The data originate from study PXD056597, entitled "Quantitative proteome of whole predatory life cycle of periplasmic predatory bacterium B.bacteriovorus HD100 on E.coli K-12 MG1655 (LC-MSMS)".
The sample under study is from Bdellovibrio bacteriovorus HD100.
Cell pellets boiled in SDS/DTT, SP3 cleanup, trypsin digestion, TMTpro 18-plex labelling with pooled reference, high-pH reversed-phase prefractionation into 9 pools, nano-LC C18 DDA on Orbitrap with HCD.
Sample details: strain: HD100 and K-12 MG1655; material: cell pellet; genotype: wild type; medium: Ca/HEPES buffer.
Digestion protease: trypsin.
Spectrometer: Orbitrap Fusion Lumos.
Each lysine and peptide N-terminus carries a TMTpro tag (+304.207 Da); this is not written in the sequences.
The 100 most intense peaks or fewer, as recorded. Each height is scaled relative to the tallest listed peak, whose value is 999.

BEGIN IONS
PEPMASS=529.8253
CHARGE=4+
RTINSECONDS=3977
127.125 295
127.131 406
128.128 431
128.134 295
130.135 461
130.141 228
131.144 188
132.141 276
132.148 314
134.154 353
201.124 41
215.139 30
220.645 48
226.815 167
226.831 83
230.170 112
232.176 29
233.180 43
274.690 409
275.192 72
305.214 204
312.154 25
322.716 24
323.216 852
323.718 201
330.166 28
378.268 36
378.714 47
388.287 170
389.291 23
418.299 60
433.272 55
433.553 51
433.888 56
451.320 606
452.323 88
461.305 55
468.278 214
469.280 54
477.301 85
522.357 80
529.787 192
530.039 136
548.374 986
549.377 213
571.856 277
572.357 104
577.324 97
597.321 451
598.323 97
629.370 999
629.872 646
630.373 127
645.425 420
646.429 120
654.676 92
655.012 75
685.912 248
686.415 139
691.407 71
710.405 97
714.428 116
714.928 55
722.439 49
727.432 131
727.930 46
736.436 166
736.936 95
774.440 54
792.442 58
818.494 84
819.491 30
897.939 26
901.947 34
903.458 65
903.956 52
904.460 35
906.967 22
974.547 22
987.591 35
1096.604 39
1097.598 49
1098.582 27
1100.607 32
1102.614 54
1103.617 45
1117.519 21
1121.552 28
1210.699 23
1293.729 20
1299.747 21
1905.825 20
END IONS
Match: YEIKDLTPPK (confidence 0.99)
Theoretical neutral mass: 2115.2761 Da; Error: -1.9 ppm; Share of listed intensity explained: 79%; Backbone bonds with an ion: 9 of 9; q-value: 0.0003; Species: Bdellovibrio bacteriovorus; Neutral mass: 2115.272 Da; Order not shown by the fragments: none
Ion assignments: 629.370 (b5^2), 548.374 (y2), 323.216 (y3^2), 629.872 (b5^2 isotope), 451.320 (y1), 130.135 (reporter ion), 597.321 (b2), 128.128 (reporter ion), 645.425 (y3), 274.690 (y2^2), 127.131 (reporter ion), 134.154 (reporter ion), 132.148 (reporter ion), 127.125 (reporter ion), 128.134 (reporter ion), 571.856 (b4^2), 132.141 (reporter ion), 685.912 (b6^2), 130.141 (reporter ion), 468.278 (b1), 549.377 (y2 isotope), 305.214 (intact tag), 323.718 (y3^2 isotope), 131.144 (reporter ion), 736.436 (b7^2), 686.415 (b6^2 isotope), 727.432 (b7-H2O^2), 630.373 (b5^2 2nd isotope), 646.429 (y3 isotope), 572.357 (b4^2 isotope), 598.323 (b2 isotope), 710.405 (b3), 736.936 (b7^2 isotope), 452.323 (y1 isotope), 275.192 (y2^2 isotope), 469.280 (b1 isotope), 727.930 (b7-H2O^2 isotope), 215.139 (int. LT), 330.166 (int. DLT), 312.154 (int. DLT-H2O)